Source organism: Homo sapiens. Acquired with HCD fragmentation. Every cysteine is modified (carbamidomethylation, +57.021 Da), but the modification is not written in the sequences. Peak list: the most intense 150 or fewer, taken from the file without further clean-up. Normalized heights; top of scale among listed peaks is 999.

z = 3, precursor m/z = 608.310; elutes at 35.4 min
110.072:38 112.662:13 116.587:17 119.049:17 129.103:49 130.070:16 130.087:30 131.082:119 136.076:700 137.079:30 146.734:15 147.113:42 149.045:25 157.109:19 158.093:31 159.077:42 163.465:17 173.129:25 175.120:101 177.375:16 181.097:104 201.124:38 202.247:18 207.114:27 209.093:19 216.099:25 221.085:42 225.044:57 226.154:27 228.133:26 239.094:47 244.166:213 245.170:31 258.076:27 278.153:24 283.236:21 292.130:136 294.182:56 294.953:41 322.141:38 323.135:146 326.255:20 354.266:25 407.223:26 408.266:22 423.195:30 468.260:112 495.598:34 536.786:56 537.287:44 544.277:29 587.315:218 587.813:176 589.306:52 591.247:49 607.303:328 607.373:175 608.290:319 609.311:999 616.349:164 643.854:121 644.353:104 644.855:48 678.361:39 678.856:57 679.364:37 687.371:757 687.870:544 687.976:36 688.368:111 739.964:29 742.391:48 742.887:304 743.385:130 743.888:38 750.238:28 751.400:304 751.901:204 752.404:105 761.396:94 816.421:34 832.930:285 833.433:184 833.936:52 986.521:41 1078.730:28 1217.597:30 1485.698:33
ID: SAYQSITHYRPVSASR, high, 99%
Mods: none
Theoretical neutral mass: 1821.9122 Da
Species: Homo sapiens
Stretches of unproven order: S1-A2, Y9-R10, P11-S15
Assignments: {"110.072": "imm. H", "131.082": "a2", "136.076": "imm. Y", "137.079": "imm. Y M+1", "157.109": "y1-H2O", "158.093": "y1-NH3", "159.077": "b2", "173.129": "internal-SI-CO", "175.120": "y1", "201.124": "internal-SI", "216.099": "internal-QS", "292.130": "internal-YQ", "322.141": "b3", "468.260": "y8^2+", "536.786": "y9^2+", "537.287": "y9^2+ M+1", "587.315": "y10^2+", "587.813": "y10^2+ M+1", "616.349": "y6", "643.854": "y11^2+", "644.353": "y11^2+ M+1", "644.855": "y11^2+ M+2", "678.361": "y12-H2O^2+", "678.856": "y12-NH3^2+", "679.364": "y12-NH3^2+ M+1", "687.371": "y12^2+", "687.870": "y12^2+ M+1", "688.368": "y12^2+ M+2", "742.391": "y13-H2O^2+", "742.887": "y13-NH3^2+", "743.385": "y13-NH3^2+ M+1", "743.888": "y13-NH3^2+ M+2", "751.400": "y13^2+", "751.901": "y13^2+ M+1", "752.404": "y13^2+ M+2", "832.930": "y14^2+", "833.433": "y14^2+ M+1", "833.936": "y14^2+ M+2"}